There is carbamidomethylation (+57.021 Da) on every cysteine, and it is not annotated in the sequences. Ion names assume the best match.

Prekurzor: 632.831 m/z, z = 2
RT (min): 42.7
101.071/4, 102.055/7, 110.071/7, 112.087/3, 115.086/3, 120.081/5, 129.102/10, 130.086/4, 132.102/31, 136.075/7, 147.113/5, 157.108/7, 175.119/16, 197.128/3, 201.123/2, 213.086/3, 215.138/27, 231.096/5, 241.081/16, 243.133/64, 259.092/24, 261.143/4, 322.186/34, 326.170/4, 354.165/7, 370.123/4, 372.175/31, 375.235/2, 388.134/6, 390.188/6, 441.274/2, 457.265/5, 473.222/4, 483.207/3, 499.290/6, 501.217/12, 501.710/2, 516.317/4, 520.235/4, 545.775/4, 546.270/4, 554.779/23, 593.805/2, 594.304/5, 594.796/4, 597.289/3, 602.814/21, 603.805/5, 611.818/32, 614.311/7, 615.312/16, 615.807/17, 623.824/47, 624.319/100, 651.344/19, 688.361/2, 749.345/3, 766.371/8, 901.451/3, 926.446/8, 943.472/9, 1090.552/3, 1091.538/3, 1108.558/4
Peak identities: 175.119 y(1) +R; 322.186 y(2) +F; 651.344 y(5) +SLE; 766.371 y(6) +D; 1108.558 y(8) +WR; 554.779 y(8)^2; 499.290 b(3) +RWR; 614.311 b(4) +D; 943.472 b(7) +SLE; 545.775 b(8)^2 +F; 157.108 y(1)-H2O; 749.345 y(6)-NH3; 546.270 y(8)-NH3^2; 597.289 b(4)-NH3; 926.446 b(7)-NH3; 623.824 p-H2O^2; 624.319 p-NH3^2; 201.123 internal-SL; 215.138 internal-LE-CO; 243.133 internal-LE; 102.055 imm. E; 112.087 imm. R-NH3; 120.081 imm. F
Candidate peptides: {"RWRDSLEFR": 0.99}
Cleavages seen: 5 of 8
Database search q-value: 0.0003
Source protein: Alpha-1-antichymotrypsin (SERPINA3, P01011)
Stretches of unproven order: W2-R3, S5-E7

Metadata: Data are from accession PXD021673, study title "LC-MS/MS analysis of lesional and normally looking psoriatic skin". Biological source: Homo sapiens. Experimental condition: material: healthy skin; clinical group: healthy volunteer. Proteins were subjected to digestion with trypsin. Precursors were fragmented using HCD; instrument: Q Exactive.